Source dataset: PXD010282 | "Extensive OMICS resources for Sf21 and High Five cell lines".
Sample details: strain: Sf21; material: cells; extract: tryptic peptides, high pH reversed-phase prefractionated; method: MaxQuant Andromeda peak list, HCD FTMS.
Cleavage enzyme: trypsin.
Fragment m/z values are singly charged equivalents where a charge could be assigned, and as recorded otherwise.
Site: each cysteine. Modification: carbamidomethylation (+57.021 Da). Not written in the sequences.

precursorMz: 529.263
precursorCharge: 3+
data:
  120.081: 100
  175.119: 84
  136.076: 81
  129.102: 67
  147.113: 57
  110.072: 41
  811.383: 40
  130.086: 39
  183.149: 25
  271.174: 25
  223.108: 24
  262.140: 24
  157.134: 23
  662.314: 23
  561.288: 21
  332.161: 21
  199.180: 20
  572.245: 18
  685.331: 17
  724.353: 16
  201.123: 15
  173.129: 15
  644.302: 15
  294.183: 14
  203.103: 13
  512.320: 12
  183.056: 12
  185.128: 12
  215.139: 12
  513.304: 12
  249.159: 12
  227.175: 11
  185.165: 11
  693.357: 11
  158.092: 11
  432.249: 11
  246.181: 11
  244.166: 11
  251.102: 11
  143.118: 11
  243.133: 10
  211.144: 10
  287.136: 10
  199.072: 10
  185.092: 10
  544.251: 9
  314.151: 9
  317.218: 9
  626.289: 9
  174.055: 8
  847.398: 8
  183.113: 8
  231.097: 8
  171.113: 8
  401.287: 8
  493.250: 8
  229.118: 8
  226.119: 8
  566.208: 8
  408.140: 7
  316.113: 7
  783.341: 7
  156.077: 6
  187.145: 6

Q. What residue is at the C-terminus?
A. The residue is lysine (K).

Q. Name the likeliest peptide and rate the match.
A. DSKPSFISYEDAVK - almost certain, 99%

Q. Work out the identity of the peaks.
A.
y1+ 147.11
y2+ 246.18
y3+ 317.22
y4+ 432.25
y5+ 561.29
y6+ 724.35
y7+ 811.38
b6+ 662.31
y1-H2O+ 129.10
y1-NH3+ 130.09
b6-H2O+ 644.30
internal PSF-H2O 314.15
internal EDA 316.11
internal PSF 332.16
internal YED 408.14
imm(F) 120.08
imm(Y) 136.08

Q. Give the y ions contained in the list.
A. y1, y2, y3, y4, y5, y6 and y7.

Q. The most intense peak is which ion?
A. The signal at m/z 120.081 corresponds to imm(F), namely the immonium ion of phenylalanine.